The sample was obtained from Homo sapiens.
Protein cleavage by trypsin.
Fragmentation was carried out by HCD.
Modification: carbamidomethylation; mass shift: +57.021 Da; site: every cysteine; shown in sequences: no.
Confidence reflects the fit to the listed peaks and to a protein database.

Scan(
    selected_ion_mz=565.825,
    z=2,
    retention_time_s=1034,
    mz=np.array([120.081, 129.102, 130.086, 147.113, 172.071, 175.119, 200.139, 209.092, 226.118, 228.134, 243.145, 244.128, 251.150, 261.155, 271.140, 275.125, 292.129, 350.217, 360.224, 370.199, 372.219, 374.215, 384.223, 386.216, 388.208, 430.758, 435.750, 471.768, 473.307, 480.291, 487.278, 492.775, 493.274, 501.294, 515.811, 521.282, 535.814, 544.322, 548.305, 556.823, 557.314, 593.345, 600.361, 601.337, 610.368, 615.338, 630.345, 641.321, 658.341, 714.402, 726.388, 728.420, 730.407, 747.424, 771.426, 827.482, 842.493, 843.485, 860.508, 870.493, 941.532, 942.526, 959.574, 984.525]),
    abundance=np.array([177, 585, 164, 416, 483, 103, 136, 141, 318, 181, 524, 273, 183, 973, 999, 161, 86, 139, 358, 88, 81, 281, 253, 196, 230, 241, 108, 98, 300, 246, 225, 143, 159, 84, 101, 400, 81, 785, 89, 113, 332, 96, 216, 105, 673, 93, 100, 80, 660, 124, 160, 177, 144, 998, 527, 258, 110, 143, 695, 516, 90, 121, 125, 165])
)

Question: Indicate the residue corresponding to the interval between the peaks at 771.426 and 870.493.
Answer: The two peaks differ by 99.067; this matches valine (V), residue mass 99.068.

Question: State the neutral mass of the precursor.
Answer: M = (m/z − 1.00728) × 2 = 1129.635 Da.

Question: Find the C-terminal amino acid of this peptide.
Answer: Lysine, symbol K.

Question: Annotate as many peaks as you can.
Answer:
* 147.113 = y_1 +K
* 261.155 = y_2 +N
* 360.224 = y_3 +V
* 473.307 = y_4 +L
* 610.368 = y_5 +H
* 747.424 = y_6 +H
* 374.215 = y_6++
* 860.508 = y_7 +L
* 430.758 = y_7++
* 959.574 = y_8 +V
* 480.291 = y_8++
* 515.811 = y_9++ +A
* 172.071 = b_2 +[+43.0058]-GA
* 271.140 = b_3 +V
* 384.223 = b_4 +L
* 521.282 = b_5 +H
* 658.341 = b_6 +H
* 771.426 = b_7 +L
* 386.216 = b_7++
* 870.493 = b_8 +V
* 435.750 = b_8++
* 492.775 = b_9++ +N
* 129.102 = y_1-H2O
* 130.086 = y_1-NH3
* 244.128 = y_2-NH3
* 593.345 = y_5-NH3
* 843.485 = y_7-NH3
* 243.145 = a_3
* 630.345 = a_6
* 842.493 = a_8
* 556.823 = parent-H2O++
* 557.314 = parent-NH3++
* 251.150 = int(LH)
* 275.125 = int(HH)
* 350.217 = int(VLH)
* 388.208 = int(LHH)
* 487.278 = int(VLHH)
* 501.294 = int(LHHL)
* 493.274 = b_9++ isotope

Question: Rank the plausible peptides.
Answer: [+43.0058]-GAVLHHLVNK
Probability: 99%

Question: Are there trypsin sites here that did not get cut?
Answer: The peptide contains none.

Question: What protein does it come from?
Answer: Chromosome alignment-maintaining phosphoprotein 1 (CHAMP1, Q96JM3), residues 722 to 731.